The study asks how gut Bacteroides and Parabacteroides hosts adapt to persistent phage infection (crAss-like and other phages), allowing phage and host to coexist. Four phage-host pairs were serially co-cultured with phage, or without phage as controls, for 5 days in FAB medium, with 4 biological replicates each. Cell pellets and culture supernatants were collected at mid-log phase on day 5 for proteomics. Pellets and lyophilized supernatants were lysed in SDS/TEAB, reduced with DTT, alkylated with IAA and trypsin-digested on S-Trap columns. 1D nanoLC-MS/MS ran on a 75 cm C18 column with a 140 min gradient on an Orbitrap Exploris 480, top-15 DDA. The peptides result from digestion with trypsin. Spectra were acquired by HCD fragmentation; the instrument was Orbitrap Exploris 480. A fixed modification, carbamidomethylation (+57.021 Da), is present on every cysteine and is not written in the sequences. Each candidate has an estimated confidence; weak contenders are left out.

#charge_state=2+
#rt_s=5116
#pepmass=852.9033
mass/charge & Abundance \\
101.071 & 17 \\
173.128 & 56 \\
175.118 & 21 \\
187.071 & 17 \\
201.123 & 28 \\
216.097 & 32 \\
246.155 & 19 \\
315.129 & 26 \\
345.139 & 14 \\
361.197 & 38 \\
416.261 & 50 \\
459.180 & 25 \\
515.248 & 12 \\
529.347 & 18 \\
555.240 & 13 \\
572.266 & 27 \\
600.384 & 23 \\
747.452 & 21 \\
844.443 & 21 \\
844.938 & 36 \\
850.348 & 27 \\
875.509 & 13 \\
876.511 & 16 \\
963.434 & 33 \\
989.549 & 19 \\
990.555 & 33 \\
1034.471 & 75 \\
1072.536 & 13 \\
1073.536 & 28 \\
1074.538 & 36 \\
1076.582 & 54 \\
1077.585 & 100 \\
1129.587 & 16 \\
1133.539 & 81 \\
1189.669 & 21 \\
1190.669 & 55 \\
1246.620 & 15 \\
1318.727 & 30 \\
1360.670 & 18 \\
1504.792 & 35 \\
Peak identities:
1133.54 → y9
1034.47 → y8
361.20 → y2
963.43 → y7
216.10 → b2
850.35 → y6
572.27 → b5
459.18 → b4
175.12 → y1
1360.67 → y11
1246.62 → y10
345.14 → b3
555.24 → b5-NH3
Hits:
#1 NTENIVALCDVDWR 99%
Modified residues: only the fixed ones
Bond coverage: 9 of 13
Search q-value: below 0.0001
Stretches of unproven order: N1-T2, C9-D12
Probably co-isolated: TVGEQLSNQFAIGLAR, charge 2, m/z 852.46; its peaks: b2 201.12, y2 246.16, y4 416.26, b5 515.25, y5 529.35, y6 600.38, y7 747.45, y8 875.51, y9 989.55, y10 1076.58, y11 1189.67